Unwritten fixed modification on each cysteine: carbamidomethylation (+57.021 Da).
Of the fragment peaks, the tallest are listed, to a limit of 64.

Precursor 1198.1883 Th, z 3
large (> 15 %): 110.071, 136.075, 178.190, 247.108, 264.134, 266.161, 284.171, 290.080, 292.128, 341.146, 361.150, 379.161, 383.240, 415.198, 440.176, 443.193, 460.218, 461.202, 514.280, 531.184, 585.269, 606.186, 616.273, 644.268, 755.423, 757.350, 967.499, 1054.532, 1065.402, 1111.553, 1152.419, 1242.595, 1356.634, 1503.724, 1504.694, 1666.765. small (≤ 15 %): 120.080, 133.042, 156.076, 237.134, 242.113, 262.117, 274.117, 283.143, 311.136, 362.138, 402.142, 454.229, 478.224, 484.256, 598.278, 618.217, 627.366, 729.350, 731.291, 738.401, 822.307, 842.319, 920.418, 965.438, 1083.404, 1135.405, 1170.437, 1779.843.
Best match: QYSVCNSEDSPGSCEILYFNMGSPDQLMVHK, probability 99%
Error: +0.4 ppm
Observed mass: 3591.543 Da
Ions assigned: immonium H at 110.071; immonium F at 120.080; immonium C(cam) at 133.042; immonium Y at 136.075; VH internal at 237.134; SPG internal at 242.113; FN internal at 262.117; a2 at 264.134; y2-H2O at 266.161; b2-H2O at 274.117; YF-CO internal at 283.143; y2 at 284.171; CE internal at 290.080; b2 at 292.128; YF internal at 311.136; PDQ internal at 341.146; b3-H2O at 361.150; b3-NH3 at 362.138; b3 at 379.161; y3 at 383.240; PGSC internal at 402.142; PDQL internal at 454.229; b4-H2O at 460.218; b4-NH3 at 461.202; b4 at 478.224; y8++ at 484.256; y4 at 514.280; PGSCE internal at 531.184; PDQLM internal at 585.269; y5 at 627.366; PGSCEI internal at 644.268; y6-NH3 at 738.401; y6 at 755.423; b7-NH3 at 822.307; y8 at 967.499; y9 at 1054.532; b9-H2O at 1065.402; b9 at 1083.404; y10 at 1111.553; b10-H2O at 1152.419; b10 at 1170.437; y11 at 1242.595; y12 at 1356.634; y13 at 1503.724; y14 at 1666.765; y15 at 1779.843

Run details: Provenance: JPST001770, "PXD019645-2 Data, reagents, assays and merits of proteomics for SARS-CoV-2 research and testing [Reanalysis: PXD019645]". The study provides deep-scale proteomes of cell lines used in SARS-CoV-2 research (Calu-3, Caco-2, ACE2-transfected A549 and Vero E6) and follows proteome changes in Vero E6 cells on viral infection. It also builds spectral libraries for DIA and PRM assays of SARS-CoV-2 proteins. enzyme=trypsin. The data come from Orbitrap Fusion Lumos.